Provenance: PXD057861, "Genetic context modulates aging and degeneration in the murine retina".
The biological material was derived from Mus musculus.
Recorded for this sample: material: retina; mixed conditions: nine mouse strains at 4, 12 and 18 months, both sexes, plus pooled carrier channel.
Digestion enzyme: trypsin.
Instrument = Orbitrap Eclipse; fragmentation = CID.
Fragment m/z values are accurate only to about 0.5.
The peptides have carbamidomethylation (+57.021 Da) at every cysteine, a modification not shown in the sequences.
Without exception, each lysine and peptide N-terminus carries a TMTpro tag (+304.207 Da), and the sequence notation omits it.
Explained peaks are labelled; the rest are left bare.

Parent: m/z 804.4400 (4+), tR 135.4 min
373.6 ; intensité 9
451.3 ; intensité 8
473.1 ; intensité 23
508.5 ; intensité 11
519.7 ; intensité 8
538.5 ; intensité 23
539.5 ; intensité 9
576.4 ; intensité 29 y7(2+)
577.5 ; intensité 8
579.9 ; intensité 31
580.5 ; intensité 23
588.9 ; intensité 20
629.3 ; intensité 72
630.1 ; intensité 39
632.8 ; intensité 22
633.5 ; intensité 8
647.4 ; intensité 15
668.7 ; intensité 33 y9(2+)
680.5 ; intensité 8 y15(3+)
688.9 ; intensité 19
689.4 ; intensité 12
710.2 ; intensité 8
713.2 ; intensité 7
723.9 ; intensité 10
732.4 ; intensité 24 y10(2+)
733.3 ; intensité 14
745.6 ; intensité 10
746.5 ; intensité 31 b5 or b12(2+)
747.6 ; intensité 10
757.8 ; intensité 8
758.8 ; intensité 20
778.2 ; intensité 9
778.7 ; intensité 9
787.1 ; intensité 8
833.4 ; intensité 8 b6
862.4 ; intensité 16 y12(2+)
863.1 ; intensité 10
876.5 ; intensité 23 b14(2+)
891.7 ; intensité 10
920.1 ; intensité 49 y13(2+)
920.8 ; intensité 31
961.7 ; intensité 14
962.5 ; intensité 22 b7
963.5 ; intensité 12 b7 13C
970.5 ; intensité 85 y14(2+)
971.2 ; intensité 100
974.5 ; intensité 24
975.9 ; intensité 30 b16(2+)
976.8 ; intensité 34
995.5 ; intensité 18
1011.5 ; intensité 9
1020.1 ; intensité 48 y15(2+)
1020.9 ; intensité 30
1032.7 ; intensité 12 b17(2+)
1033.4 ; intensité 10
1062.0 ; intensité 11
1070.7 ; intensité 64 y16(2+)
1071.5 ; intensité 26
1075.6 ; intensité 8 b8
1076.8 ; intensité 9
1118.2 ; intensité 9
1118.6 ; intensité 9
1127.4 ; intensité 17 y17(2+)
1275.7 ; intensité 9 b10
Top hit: TALGVSELTVTDLFQAIDQEDKGR
P(correct): 0.99
Formula: C128[13C]14H234N32[15N]4O47; Theoretical neutral mass: 3213.7378 Da; Error: -2.2 ppm; Cleavages seen: 11 of 23; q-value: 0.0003; Protein match: Lysophosphatidylcholine acyltransferase 1 (Lpcat1, Q3TFD2); Protein positions: 447-470; Protein's organism: Mus musculus; Precursor neutral mass: 3213.731 Da; Order not shown by the fragments: T1-S6, L13-F14, D18-R24